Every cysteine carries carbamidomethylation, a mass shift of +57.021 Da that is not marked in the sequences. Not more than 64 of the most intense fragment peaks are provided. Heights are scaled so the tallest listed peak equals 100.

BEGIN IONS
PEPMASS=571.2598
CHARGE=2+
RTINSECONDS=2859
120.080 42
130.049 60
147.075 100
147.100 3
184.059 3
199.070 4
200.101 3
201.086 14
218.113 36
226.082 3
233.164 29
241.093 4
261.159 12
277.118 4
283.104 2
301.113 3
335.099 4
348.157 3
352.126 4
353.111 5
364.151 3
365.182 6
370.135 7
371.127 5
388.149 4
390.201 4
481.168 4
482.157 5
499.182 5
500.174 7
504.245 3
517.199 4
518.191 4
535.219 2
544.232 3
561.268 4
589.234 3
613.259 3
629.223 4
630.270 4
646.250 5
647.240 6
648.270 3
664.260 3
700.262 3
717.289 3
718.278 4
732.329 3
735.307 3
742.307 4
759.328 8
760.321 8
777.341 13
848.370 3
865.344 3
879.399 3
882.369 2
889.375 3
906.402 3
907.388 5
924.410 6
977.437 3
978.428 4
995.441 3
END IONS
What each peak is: 147.08 = y1; 218.11 = y2; 365.18 = y3; 261.16 = b2; 390.20 = b3; 504.25 = b4; 561.27 = b5; 777.34 = b7; 924.41 = b8; 995.44 = b9; 130.05 = y1-NH3; 200.10 = y2-H2O; 201.09 = y2-NH3; 348.16 = y3-NH3; 544.23 = b5-NH3; 759.33 = b7-H2O; 760.32 = b7-NH3; 906.40 = b8-H2O; 907.39 = b8-NH3; 977.44 = b9-H2O; 978.43 = b9-NH3; 233.16 = a2; 277.12 = internal EF; 283.10 = internal ENG-H2O; 301.11 = internal ENG; 364.15 = internal SEF; 388.15 = internal ENGS; 120.08 = immonium F
Ranked matches:
* FIENGSEFAQ, probability 99%
PTMs: none
Precursor error: -3.2 ppm
Share of listed intensity explained: 74%
Cleavages seen: 7 of 9
Protein match: Extracellular glycoprotein lacritin (LACRT, Q9GZZ8)

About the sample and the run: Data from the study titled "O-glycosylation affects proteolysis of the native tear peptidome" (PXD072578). The sample material stems from Homo sapiens. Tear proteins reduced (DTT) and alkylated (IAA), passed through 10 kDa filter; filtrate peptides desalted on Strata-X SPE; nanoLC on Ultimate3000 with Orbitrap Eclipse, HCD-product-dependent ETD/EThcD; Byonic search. Conditions of this sample: material: tear fluid; extract: endogenous peptides (10 kDa filtrate). Proteolytic digestion was not part of the sample preparation. Instrument: Orbitrap Eclipse; fragmentation: HCD.